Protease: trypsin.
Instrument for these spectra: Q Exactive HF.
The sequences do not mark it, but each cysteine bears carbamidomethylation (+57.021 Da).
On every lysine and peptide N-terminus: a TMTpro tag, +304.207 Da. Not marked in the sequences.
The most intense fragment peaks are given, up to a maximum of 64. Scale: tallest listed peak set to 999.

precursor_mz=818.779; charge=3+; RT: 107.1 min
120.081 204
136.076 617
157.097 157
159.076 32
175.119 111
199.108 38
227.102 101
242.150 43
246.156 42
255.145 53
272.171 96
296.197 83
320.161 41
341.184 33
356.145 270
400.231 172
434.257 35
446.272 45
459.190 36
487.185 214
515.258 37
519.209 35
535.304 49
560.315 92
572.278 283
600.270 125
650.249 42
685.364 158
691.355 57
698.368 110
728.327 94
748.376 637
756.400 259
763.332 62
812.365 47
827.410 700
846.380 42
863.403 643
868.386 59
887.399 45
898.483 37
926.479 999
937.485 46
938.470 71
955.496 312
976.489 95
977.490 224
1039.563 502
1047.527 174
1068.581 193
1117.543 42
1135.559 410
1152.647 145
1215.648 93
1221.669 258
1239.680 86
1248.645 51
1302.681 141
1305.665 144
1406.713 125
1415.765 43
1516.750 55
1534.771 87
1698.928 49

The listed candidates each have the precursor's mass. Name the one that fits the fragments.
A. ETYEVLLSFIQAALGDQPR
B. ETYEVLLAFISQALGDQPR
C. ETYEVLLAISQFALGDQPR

The answer is A, ETYEVLLSFIQAALGDQPR. The matched b and y ions number 21 for A, 17 for B and 17 for C.

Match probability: 0.99
Fragment matches: imm(F) 120.081, imm(Y) 136.076, y1 175.119, int(IQ) 242.150, y2-NH3 255.145, y2 272.171, y3 400.231, b1 434.257, y4 515.258, b2 535.304, y5 572.278, y6 685.364, b3 698.368, y7 756.400, b4 827.410, a5 898.483, b5 926.479, y9-H2O 937.485, y9-NH3 938.470, y9 955.496, b6 1039.563, y10 1068.581, b7 1152.647, y11 1215.648, b8-H2O 1221.669, b8 1239.680, y12 1302.681, y13 1415.765, b12 1698.928